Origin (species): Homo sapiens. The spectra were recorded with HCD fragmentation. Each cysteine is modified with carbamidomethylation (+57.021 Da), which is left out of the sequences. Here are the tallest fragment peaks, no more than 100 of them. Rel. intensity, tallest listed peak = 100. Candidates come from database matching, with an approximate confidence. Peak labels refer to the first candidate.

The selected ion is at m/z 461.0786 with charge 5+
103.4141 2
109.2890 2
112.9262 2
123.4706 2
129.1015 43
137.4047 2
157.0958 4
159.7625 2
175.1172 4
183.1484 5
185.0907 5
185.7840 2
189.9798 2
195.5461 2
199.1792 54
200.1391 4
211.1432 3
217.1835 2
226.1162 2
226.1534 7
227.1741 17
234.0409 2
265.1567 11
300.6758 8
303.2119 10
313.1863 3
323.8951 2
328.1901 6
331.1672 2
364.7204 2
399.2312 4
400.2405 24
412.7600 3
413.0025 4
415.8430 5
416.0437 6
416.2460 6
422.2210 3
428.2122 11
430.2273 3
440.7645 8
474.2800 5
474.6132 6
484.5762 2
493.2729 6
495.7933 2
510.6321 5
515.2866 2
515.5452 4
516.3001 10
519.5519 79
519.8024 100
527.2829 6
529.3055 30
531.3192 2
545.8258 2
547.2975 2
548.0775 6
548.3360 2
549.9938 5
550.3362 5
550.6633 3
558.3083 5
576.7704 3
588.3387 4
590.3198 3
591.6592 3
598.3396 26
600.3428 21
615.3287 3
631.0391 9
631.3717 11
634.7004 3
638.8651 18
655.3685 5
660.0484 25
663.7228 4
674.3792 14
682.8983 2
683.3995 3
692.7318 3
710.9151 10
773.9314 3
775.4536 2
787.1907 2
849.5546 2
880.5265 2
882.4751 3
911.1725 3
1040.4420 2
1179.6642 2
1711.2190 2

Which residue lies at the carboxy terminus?
R, arginine.

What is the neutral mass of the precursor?
Neutral mass: 2300.357 Da; formula: (m/z − 1.00728) × 5.

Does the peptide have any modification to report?
No modifications to list.

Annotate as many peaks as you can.
y(1) 175.1172
a(2) 199.1792
b(2) 227.1741
y(4)++ 265.1567
y(5)++ 300.6758
y(2) 303.2119
PSK internal 313.1863
y(6)++ 364.7204
y(11)+++ 399.2312
y(7)++ 400.2405
y(19)^5 415.8430
y(19)^5 iso1 416.0437
y(19)^5 iso2 416.2460
PSKD internal 428.2122
SKDV internal 430.2273
y(13)+++ 474.2800
y(13)+++ iso1 474.6132
y(9)++ 493.2729
PSKDV internal 527.2829
y(4) 529.3055
y(15)+++ 549.9938
y(16)+++ 588.3387
y(11)++ 598.3396
y(5) 600.3428
y(17)+++ 631.0391
y(17)+++ iso1 631.3717
y(18)+++ 660.0484
y(13)++ 710.9151

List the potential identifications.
{"ILPSKDVKPKPIADAKAPEKR": 0.99}